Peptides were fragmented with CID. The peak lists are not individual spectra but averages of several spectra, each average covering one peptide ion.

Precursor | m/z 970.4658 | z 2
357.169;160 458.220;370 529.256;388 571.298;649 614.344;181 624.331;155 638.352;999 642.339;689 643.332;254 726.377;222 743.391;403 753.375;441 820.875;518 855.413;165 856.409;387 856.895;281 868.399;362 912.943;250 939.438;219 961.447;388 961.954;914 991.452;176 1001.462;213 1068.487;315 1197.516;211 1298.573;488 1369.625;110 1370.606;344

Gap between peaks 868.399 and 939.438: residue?
Peak-to-peak difference 71.039; matches alanine (A), residue mass 71.037.

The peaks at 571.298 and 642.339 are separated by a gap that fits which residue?
The residue matching the gap of 71.041 is alanine (A), residue mass 71.037.

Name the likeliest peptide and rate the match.
DIAGTLATEEADDPAHVSK, probability 99%

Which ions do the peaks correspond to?
ion	m/z
y6	638.352
y7	753.375
y8	868.399
y9	939.438
y10	1068.487
y11	1197.516
y12	1298.573
y13	1369.625
y16++	820.875
y17++	856.409
y18++	912.943
b4	357.169
b5	458.220
b6	571.298
b7	642.339
b8	743.391
b10	1001.462
b7-H2O	624.331
a7	614.344
prec-H2O++	961.447
prec-NH3++	961.954
b7 iso1	643.332

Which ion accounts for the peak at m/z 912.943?
m/z 912.943 corresponds to y18++, i.e. the last 18 residues (IAGTLATEEADDPAHVSK), charge 2+.

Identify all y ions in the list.
y6, y7, y8, y9, y10, y11, y12, y13, y16, y17 and y18.

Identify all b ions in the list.
b4, b5, b6, b7, b8 and b10.